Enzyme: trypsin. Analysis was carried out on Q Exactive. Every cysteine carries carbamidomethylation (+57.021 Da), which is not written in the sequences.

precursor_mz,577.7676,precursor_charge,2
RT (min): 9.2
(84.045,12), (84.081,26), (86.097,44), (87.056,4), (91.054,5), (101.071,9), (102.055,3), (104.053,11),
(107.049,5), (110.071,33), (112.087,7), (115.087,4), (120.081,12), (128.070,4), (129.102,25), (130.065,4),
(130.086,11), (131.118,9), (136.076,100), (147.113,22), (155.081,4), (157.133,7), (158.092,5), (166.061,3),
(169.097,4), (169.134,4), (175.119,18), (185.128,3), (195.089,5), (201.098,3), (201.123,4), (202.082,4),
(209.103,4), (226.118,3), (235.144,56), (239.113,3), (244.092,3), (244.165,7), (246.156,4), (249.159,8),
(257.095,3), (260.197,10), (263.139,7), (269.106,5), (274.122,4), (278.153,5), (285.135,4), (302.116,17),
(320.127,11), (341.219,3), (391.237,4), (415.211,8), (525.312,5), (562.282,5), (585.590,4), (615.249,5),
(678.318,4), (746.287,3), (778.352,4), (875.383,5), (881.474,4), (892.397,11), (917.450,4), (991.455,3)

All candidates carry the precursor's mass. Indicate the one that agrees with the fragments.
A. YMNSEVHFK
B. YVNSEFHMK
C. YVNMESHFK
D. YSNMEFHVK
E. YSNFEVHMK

Chosen: B (YVNSEFHMK).

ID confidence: near certain
Labelled peaks:
  84.045 immonium E-H2O
  84.081 immonium K-NH3
  87.056 immonium N
  102.055 immonium E
  104.053 immonium M
  110.071 immonium H
  120.081 immonium F
  129.102 y1-H2O
  130.086 y1-NH3
  136.076 immonium Y
  147.113 y1
  202.082 int. NS
  235.144 a2
  263.139 b2
  269.106 int. HM
  278.153 y2
  285.135 int. FH
  415.211 y3
  562.282 y4
  778.352 y6
  892.397 y7